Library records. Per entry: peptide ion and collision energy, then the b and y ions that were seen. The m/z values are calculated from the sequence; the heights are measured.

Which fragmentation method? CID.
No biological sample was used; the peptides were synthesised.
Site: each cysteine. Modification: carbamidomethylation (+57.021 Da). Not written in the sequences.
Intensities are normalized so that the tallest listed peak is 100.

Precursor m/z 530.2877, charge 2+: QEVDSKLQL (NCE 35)
m/z 258.108 intensiteit 15 [b2]
m/z 260.160 intensiteit 15 [y2]
m/z 344.169 intensiteit 2 [b6^2]
m/z 357.177 intensiteit 11 [b3]
m/z 373.245 intensiteit 11 [y3]
m/z 400.711 intensiteit 14 [b7^2]
m/z 401.737 intensiteit 23 [y7^2]
m/z 464.740 intensiteit 100 [b8^2]
m/z 466.258 intensiteit 2 [y8^2]
m/z 472.204 intensiteit 6 [b4]
m/z 501.340 intensiteit 28 [y4]
m/z 559.236 intensiteit 1 [b5]
m/z 588.372 intensiteit 35 [y5]
m/z 687.331 intensiteit 7 [b6]
m/z 703.398 intensiteit 54 [y6]
m/z 800.415 intensiteit 11 [b7]
m/z 802.467 intensiteit 33 [y7]
m/z 928.473 intensiteit 7 [b8]

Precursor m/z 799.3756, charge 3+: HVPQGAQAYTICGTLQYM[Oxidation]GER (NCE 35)
m/z 237.135 intensiteit 4 [b2]
m/z 304.162 intensiteit 4 [y2]
m/z 361.183 intensiteit 25 [y3]
m/z 400.174 intensiteit 5 [y6^2]
m/z 456.716 intensiteit 11 [y7^2]
m/z 476.735 intensiteit 9 [b9^2]
m/z 508.218 intensiteit 14 [y4]
m/z 519.267 intensiteit 4 [b5]
m/z 527.259 intensiteit 23 [b10^2]
m/z 535.750 intensiteit 12 [y9^2]
m/z 583.801 intensiteit 19 [b11^2]
m/z 590.305 intensiteit 5 [b6]
m/z 615.766 intensiteit 16 [y10^2]
m/z 663.817 intensiteit 67 [b12^2]
m/z 671.282 intensiteit 46 [y5]
m/z 672.308 intensiteit 18 [y11^2]
m/z 692.327 intensiteit 18 [b13^2]
m/z 718.363 intensiteit 42 [b7]
m/z 722.832 intensiteit 7 [y12^2]
m/z 742.851 intensiteit 32 [b14^2]
m/z 789.400 intensiteit 100 [b8]
m/z 804.363 intensiteit 4 [y13^2]
m/z 839.882 intensiteit 4 [y14^2]
m/z 863.422 intensiteit 56 [b16^2]
m/z 912.424 intensiteit 23 [y7]
m/z 939.430 intensiteit 4 [y16^2]
m/z 944.954 intensiteit 28 [b17^2]
m/z 952.464 intensiteit 14 [b9]
m/z 967.940 intensiteit 2 [y17^2]
m/z 1013.472 intensiteit 7 [y8]
m/z 1018.472 intensiteit 70 [b18^2]
m/z 1046.983 intensiteit 32 [b19^2]
m/z 1053.511 intensiteit 16 [b10]
m/z 1070.494 intensiteit 44 [y9]
m/z 1080.496 intensiteit 14 [y19^2]
m/z 1111.504 intensiteit 53 [b20^2]
m/z 1166.595 intensiteit 12 [b11]
m/z 1230.524 intensiteit 35 [y10]
m/z 1326.626 intensiteit 4 [b12]
m/z 1343.608 intensiteit 5 [y11]
m/z 1444.656 intensiteit 4 [y12]
m/z 1484.695 intensiteit 2 [b14]

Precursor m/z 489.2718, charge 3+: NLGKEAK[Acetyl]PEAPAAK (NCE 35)
m/z 228.134 intensiteit 20 [b2]
m/z 229.142 intensiteit 2 [y5^2]
m/z 342.190 intensiteit 48 [y7^2]
m/z 386.240 intensiteit 2 [y4]
m/z 392.222 intensiteit 48 [b7^2]
m/z 427.243 intensiteit 4 [y8^2]
m/z 440.748 intensiteit 1 [b8^2]
m/z 457.277 intensiteit 3 [y5]
m/z 462.761 intensiteit 1 [y9^2]
m/z 586.320 intensiteit 2 [y6]
m/z 591.330 intensiteit 2 [y11^2]
m/z 613.330 intensiteit 4 [b6]
m/z 619.841 intensiteit 100 [y12^2]
m/z 676.383 intensiteit 3 [y13^2]
m/z 683.372 intensiteit 73 [y7]
m/z 783.436 intensiteit 15 [b7]

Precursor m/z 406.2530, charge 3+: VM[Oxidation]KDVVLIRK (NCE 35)
m/z 147.113 intensiteit 6 [y1]
m/z 208.653 intensiteit 2 [y3^2]
m/z 247.111 intensiteit 7 [b2]
m/z 265.195 intensiteit 22 [y4^2]
m/z 295.154 intensiteit 7 [b5^2]
m/z 303.214 intensiteit 9 [y2]
m/z 314.729 intensiteit 17 [y5^2]
m/z 344.689 intensiteit 13 [b6^2]
m/z 364.263 intensiteit 31 [y6^2]
m/z 375.206 intensiteit 2 [b3]
m/z 401.231 intensiteit 6 [b7^2]
m/z 416.298 intensiteit 48 [y3]
m/z 421.777 intensiteit 6 [y7^2]
m/z 485.824 intensiteit 48 [y8^2]
m/z 490.233 intensiteit 19 [b4]
m/z 529.382 intensiteit 100 [y4]
m/z 535.823 intensiteit 13 [b9^2]
m/z 559.342 intensiteit 33 [y9^2]
m/z 589.301 intensiteit 20 [b5]
m/z 628.450 intensiteit 7 [y5]
m/z 688.370 intensiteit 11 [b6]
m/z 842.546 intensiteit 2 [y7]